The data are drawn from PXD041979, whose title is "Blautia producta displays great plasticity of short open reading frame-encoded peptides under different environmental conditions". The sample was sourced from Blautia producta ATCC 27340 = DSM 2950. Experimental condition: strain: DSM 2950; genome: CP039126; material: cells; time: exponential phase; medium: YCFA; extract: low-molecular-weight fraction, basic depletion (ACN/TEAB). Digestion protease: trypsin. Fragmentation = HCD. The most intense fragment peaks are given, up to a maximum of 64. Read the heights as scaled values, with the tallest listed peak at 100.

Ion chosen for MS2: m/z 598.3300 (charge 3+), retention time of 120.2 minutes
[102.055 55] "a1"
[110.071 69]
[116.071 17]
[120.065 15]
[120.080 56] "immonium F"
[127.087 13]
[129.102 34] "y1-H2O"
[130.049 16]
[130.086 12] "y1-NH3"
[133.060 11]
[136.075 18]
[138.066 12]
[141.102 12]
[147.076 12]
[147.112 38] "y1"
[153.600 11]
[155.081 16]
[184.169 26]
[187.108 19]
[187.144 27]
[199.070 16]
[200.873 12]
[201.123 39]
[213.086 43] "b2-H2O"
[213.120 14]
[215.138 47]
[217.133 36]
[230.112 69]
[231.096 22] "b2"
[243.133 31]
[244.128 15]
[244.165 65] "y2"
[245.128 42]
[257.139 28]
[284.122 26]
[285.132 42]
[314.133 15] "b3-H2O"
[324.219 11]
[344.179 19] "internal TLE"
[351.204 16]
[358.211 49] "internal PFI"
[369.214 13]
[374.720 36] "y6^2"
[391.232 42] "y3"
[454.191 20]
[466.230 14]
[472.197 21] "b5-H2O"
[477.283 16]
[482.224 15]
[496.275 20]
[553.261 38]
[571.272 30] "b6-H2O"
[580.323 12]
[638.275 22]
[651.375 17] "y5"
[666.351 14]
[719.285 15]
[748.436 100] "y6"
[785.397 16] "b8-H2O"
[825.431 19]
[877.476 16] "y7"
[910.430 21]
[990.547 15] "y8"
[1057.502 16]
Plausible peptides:
1. ETTASVITLEPFIFPK: 99%
Modifications: none
Molecular formula: C85H133N17O25
Mass error: +1.3 ppm
From protein: Lipase (GXM18_12920, A0ABX6J8A8)
Protein positions: 116-131
Order not fixed by the main ion series: E1-T2, T3-T8, F12-I13